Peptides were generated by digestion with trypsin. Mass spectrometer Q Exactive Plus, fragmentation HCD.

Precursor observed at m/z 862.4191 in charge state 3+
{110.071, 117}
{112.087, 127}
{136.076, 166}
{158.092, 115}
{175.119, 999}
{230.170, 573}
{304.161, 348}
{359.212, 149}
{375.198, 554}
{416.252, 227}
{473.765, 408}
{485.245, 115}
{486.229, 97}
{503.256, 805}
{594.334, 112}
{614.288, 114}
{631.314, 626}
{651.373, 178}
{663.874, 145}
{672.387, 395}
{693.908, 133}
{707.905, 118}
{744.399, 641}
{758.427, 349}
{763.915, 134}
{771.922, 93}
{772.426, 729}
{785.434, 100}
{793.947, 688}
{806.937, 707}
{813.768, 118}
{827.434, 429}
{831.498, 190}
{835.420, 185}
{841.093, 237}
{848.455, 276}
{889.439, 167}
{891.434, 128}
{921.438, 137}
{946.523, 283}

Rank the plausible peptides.
[+229.1629]-EK[+229.1629]DDIQRAEC[+47.9847]M[+15.9949]LQQAER
Conf.: 90%
Next best: none

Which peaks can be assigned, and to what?
m/z 112.09: imm. R-NH3
m/z 158.09: y1-NH3
m/z 175.12: y1
m/z 230.17: intact tag
m/z 304.16: y2
m/z 359.21: b1
m/z 375.20: y3
m/z 416.25: b3++
m/z 473.77: b4++
m/z 485.25: y4-H2O
m/z 486.23: y4-NH3
m/z 503.26: y4
m/z 594.33: b6++
m/z 614.29: y5-NH3
m/z 631.31: y5
m/z 663.87: b7-NH3++
m/z 672.39: b7++
m/z 707.91: b8++
m/z 744.40: y6
m/z 763.92: b9-NH3++
m/z 772.43: b9++
m/z 827.43: y7-CH4SO
m/z 831.50: b3
m/z 841.09: p-CH4SO+++
m/z 891.43: y7
m/z 921.44: b11++
m/z 946.52: b4

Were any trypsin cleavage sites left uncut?
Count: 2. Location: after K2 and R7.

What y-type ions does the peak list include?
y1, y2, y3, y4, y5, y6 and y7.

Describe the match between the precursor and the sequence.
The error is -10.5 ppm, given a calculated m/z of 862.4282.